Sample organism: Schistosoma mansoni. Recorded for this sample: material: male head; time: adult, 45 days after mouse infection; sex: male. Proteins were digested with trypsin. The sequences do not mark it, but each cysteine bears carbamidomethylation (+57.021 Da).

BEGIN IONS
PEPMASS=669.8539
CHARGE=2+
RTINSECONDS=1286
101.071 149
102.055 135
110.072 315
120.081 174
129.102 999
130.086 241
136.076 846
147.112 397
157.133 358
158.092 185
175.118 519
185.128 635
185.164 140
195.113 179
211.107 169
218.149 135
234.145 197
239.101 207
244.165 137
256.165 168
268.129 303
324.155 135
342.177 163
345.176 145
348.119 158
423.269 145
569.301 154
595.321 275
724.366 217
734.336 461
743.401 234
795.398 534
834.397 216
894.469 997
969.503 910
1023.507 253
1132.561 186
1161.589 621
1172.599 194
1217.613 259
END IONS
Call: LAANPESHSTLAK
Match probability: 99%
Modified residues: none | Error: -0.5 ppm | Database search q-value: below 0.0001 | Organism: Schistosoma mansoni
Explained peaks:
- 147.112: y1
- 218.149: y2
- 743.401: y7
- 969.503: y9
- 185.128: b2
- 256.165: b3
- 129.102: y1-H2O
- 130.086: y1-NH3
- 157.133: a2
- 102.055: E immonium
- 110.072: H immonium